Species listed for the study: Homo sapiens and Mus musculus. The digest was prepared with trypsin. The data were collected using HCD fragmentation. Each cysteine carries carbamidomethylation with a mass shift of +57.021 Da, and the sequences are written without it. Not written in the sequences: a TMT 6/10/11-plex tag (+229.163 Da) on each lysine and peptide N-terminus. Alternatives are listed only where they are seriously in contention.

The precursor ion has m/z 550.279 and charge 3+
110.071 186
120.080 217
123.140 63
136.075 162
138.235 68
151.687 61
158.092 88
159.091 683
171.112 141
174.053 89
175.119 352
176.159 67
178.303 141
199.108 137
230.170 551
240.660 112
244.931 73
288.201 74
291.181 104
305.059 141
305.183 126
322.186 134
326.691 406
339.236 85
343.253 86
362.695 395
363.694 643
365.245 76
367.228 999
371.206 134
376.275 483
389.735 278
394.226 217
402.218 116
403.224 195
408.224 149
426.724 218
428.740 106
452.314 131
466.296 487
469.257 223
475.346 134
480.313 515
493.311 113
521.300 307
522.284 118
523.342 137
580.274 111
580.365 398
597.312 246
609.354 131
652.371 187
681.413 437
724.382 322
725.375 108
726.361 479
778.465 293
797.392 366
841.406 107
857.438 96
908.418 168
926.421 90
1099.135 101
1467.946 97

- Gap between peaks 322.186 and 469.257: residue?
  The residue matching the gap of 147.071 is phenylalanine (F), residue mass 147.068.

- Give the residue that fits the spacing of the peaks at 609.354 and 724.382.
  The peaks are 115.028 apart, matching aspartate (D) with residue mass 115.027.

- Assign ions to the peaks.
  175.12 [y1 +R] | 322.19 [y2 +F] | 469.26 [y3 +F] | 597.31 [y4 +Q] | 726.36 [y5 +E] | 797.39 [y6 +A] | 367.23 [b1 +H] | 480.31 [b2 +I] | 240.66 [b2++] | 609.35 [b3 +E] | 305.18 [b3++] | 724.38 [b4 +D] | 362.70 [b4++] | 426.72 [b5++ +Q] | 158.09 [y1-NH3] | 908.42 [y7-NH3] | 339.24 [a1] | 452.31 [a2] | 110.07 [immonium H] | 120.08 [immonium F] | 230.17 [cleaved tag]

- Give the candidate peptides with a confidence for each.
  HIEDQAEQFFR
Chance of being right: 0.99

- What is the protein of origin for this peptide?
  GPI-anchor transamidase (PIGK, Q92643, Homo sapiens), residues 29 to 39; the same sequence is also encoded elsewhere (other genes: 1).

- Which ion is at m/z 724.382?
  Peak at m/z 724.382, assigned b4: the first 4 residues (HIED), charge 1+.